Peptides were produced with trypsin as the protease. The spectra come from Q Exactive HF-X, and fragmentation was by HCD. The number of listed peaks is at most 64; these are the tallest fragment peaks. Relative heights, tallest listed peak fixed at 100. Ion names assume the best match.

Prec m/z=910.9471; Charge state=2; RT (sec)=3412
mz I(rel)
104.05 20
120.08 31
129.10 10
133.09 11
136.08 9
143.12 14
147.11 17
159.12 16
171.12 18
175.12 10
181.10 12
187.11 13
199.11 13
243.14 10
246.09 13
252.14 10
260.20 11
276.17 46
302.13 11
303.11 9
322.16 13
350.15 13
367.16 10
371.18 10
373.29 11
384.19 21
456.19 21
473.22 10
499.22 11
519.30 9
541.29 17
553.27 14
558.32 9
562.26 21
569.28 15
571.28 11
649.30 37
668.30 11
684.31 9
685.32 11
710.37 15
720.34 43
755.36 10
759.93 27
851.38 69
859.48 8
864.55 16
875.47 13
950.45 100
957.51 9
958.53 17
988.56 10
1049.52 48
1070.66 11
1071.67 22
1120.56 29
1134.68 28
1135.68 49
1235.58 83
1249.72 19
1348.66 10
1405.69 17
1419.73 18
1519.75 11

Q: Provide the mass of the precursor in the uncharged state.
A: 1819.880 Da, calculated as (m/z − 1.00728) × 2.

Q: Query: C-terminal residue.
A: R, arginine.

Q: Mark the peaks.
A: {"imm. M": 104.05, "a(2)": 143.12, "b(2)": 171.12, "y(1)": 175.12, "internal MN": 246.09, "y(2)": 276.17, "internal MNG": 303.11, "b(5)-17": 456.19, "b(5)": 473.22, "y(5)": 562.26, "b(6)-17": 569.28, "y(6)": 649.30, "b(7)-17": 684.31, "y(7)": 720.34, "b(8)-17": 755.36, "y(8)": 851.38, "y(9)": 950.45, "y(10)": 1049.52, "y(11)": 1120.56, "y(12)": 1235.58, "y(14)": 1405.69}

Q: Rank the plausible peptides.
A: GIMNGIDAVVMASGNDTR
Confidence in the match: firm

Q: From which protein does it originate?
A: 3-hydroxy-3-methylglutaryl coenzyme A reductase (CKN69_05810, A0A7Z8G4N7, Carnobacterium divergens), residues 267 to 284; number of other genes with the same peptide: 1.